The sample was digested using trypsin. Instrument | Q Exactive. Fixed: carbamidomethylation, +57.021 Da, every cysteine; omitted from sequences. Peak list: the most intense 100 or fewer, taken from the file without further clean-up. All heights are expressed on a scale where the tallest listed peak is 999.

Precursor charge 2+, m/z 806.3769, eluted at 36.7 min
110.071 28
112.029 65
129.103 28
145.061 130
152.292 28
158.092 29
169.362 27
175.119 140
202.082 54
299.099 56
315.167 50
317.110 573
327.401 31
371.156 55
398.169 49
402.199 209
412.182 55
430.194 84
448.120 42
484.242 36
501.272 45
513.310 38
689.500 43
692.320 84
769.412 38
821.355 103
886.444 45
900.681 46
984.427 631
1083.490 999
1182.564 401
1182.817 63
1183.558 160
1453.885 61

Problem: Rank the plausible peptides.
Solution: SGGDIVVYENCSGVR
Confidence in the match: 99%
Next best: none close

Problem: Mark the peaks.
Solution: y9 = 1083.49; y8 = 984.43; b4 = 317.11; y10 = 1182.56; a5 = 402.20; y10 13C = 1183.56; y1 = 175.12; b2 = 145.06; y7 = 821.36; b5 = 430.19; y6 = 692.32; b4-H2O = 299.10; b5-H2O = 412.18; b3 = 202.08; y1-NH3 = 158.09

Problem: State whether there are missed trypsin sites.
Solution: Missed cleavages: none.

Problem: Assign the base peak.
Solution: For m/z 1083.490, the assignment is y9: the last 9 residues (VYENCSGVR), charge 1+.